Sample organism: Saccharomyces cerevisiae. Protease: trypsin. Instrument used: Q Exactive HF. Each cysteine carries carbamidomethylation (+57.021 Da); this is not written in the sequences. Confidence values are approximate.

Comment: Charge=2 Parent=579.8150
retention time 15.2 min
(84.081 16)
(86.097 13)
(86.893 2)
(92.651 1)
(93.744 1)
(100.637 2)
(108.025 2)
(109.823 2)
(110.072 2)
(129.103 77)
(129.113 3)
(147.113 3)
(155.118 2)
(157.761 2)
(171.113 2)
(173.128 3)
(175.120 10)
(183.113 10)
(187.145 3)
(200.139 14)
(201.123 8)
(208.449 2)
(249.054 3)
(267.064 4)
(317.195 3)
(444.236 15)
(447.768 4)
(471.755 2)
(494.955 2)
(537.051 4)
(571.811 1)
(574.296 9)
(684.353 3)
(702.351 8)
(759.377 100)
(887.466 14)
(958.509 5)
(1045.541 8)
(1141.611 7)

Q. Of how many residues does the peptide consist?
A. The peptide is 11 residues long.

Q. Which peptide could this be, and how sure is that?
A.
  LSAKGQQEAAR, 0.99

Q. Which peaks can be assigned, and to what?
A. y1 at 175.12, y3 at 317.20, y5 at 574.30, y6 at 702.35, y7 at 759.38, y8 at 887.47, y8^2+ at 444.24, y9 at 958.51, y10 at 1045.54, b2 at 201.12, y6-H2O at 684.35, b2-H2O at 183.11, a2 at 173.13, AK internal at 200.14, imm. K-NH3 at 84.08, imm. L/I at 86.10, imm. R at 129.11